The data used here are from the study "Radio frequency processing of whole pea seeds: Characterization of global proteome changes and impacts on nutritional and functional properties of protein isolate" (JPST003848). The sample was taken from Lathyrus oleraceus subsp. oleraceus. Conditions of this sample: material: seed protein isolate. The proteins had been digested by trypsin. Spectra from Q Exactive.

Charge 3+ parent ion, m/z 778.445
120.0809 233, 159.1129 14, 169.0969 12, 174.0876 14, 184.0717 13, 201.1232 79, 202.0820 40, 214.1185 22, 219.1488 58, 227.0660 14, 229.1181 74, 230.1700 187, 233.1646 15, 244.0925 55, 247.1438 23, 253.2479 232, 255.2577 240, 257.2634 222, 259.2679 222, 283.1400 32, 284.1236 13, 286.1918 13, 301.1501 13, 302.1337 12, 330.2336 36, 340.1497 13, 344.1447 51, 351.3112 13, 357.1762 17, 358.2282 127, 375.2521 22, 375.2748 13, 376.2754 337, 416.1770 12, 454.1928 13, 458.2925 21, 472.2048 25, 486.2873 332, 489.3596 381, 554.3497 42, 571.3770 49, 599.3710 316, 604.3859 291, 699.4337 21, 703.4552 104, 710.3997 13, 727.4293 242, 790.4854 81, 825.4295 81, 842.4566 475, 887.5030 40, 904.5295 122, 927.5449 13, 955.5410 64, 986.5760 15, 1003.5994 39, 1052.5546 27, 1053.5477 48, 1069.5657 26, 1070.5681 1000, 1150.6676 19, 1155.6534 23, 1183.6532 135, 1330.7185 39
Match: [TMT6plex]-QQLQDLDLFVNSVDLK[TMT6plex]
Probability: 50%
Other candidates: [TMT6plex]-QQLQDLDIFVNSVDIK[TMT6plex] (50%)
I/L variants: identical fragment masses.
Measured neutral mass: 2332.313 Da
Ions assigned for the first candidate: 120.0809 [Imm-F], 174.0876 [internal NS-CO], 184.0717 [internal NS-H2O], 201.1232 [internal DL-CO], 202.0820 [internal NS], 214.1185 [internal VN], 219.1488 [internal FV-CO], 229.1181 [internal DL], 230.1700 [cleaved tag], 244.0925 [internal QD], 247.1438 [internal FV], 283.1400 [internal VNS-H2O], 284.1236 [internal SVD-H2O], 301.1501 [internal VNS], 302.1337 [internal SVD], 330.2336 [a1], 344.1447 [internal DLD], 357.1762 [internal LQD], 358.2282 [b1], 376.2754 [y1], 416.1770 [internal NSVD], 458.2925 [a2], 472.2048 [internal QDLD], 486.2873 [b2], 489.3596 [y2], 571.3770 [a3], 599.3710 [b3], 604.3859 [y3], 699.4337 [a4], 703.4552 [y4], 710.3997 [b4-NH3], 727.4293 [b4], 790.4854 [y5], 825.4295 [b5-NH3], 842.4566 [b5], 887.5030 [y6-NH3], 904.5295 [y6], 927.5449 [a6], 955.5410 [b6], 986.5760 [y7-NH3], 1003.5994 [y7], 1052.5546 [b7-H2O], 1053.5477 [b7-NH3], 1070.5681 [b7], 1150.6676 [y8], 1155.6534 [a8], 1183.6532 [b8], 1330.7185 [b9]